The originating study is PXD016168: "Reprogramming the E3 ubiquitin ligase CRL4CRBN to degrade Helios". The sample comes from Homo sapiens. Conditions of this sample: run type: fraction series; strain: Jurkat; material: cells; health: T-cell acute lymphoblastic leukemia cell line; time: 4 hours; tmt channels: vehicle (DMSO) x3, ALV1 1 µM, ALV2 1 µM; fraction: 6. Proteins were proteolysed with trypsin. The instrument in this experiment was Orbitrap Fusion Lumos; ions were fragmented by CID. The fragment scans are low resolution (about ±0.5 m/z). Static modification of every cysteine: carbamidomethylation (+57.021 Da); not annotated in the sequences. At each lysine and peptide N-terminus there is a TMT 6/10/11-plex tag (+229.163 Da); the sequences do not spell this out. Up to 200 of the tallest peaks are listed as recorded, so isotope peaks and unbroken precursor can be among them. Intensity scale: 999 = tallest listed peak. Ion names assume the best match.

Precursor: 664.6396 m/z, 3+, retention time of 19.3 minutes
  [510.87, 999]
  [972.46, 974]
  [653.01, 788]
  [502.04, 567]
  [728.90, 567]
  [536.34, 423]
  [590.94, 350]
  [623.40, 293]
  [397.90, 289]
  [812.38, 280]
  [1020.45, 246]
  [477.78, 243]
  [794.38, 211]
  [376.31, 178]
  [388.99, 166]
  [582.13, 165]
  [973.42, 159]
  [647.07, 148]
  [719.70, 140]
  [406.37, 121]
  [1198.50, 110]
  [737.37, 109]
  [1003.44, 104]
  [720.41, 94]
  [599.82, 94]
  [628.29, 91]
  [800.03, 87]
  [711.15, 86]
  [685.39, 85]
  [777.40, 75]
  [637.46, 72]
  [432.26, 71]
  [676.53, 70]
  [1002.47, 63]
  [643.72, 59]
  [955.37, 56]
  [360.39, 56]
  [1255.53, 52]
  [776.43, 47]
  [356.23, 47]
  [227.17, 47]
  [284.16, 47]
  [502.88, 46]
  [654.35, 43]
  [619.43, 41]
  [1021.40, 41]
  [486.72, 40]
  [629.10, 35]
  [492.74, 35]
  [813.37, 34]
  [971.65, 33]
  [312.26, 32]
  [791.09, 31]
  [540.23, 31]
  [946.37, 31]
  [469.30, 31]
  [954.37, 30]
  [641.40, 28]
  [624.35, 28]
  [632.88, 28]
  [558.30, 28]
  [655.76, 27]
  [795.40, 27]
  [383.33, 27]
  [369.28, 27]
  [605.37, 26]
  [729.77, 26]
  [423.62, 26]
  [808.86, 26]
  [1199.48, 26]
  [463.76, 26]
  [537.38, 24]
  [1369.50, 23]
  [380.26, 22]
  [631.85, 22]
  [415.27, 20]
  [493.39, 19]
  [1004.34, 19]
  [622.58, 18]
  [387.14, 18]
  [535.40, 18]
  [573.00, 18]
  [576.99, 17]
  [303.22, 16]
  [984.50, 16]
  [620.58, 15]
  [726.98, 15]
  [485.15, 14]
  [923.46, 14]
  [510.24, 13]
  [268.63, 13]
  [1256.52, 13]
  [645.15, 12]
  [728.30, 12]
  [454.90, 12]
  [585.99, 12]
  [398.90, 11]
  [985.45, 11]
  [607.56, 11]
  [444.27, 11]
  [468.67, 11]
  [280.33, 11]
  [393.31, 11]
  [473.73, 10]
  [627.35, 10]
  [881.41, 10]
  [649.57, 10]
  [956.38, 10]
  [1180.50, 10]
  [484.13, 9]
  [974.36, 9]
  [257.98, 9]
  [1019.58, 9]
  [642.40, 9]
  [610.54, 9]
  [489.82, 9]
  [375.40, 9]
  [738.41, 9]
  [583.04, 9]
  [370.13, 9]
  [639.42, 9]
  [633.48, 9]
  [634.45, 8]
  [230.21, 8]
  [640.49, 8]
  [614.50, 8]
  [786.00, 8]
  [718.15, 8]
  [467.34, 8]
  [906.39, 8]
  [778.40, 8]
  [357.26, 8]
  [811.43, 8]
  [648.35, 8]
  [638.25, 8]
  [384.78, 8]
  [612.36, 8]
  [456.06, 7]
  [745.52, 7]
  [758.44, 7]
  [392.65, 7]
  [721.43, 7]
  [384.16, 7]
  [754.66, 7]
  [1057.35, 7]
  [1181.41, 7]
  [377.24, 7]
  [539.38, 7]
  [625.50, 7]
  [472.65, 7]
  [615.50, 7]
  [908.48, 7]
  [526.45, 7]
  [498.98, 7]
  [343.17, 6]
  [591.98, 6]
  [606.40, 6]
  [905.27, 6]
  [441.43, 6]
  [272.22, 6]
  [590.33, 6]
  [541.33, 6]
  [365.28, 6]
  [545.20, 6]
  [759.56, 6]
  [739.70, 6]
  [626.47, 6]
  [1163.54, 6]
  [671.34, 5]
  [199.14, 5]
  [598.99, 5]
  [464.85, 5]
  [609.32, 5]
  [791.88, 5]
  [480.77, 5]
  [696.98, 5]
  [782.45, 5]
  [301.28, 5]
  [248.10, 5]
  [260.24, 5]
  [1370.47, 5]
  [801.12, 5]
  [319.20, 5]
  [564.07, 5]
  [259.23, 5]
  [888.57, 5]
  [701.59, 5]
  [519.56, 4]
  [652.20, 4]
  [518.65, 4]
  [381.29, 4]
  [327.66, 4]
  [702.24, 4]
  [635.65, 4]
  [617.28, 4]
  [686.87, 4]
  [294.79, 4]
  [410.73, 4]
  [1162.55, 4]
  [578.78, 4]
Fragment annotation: y1 = 376.31, y2 = 536.34, y3 = 623.40, y3^2 = 312.26, y4 = 737.37, y4^2 = 369.28, y5 = 794.38, y5^2 = 397.90, y7 = 1020.45, y7^2 = 510.87, y8^2 = 590.94, y9^2 = 641.40, b2 = 540.23, b3 = 654.35, b5 = 812.38, b6 = 972.46, b6^2 = 486.72, b8 = 1198.50, b8^2 = 599.82, b9 = 1255.53, b9^2 = 628.29, b10 = 1369.50, b10^2 = 685.39, b11^2 = 728.90, b12^2 = 808.86, y3-H2O = 605.37, y5-H2O = 776.43, y5-NH3 = 777.40, y7-H2O = 1002.47, y7-NH3 = 1003.44, b6-H2O = 954.37, b6-NH3 = 955.37, b6-H2O^2 = 477.78, b12-H2O^2 = 800.03, y1 isotope = 377.24, y2 isotope = 537.38, b2 isotope = 541.33, y3-H2O isotope = 606.40, y3 isotope = 624.35, y4 isotope = 738.41, y5-NH3 isotope = 778.40, b5 isotope = 813.37, b6-NH3 isotope = 956.38, b6 isotope = 973.42, y7-NH3 isotope = 1004.34, y7 isotope = 1021.40, b8 isotope = 1199.48, b9 isotope = 1256.52, b10 isotope = 1370.47
Interpretation: YM[Oxidation]NGTCPEGNSCK - 0.99
Molecular formula: C75[13C]8H132N20[15N]2O28S3; Monoisotopic mass: 1990.8953 Da; Error: +0.9 ppm; Cleavages seen: 10 of 12; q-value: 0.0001; Protein's organism: Homo sapiens; Precursor neutral mass: 1990.897 Da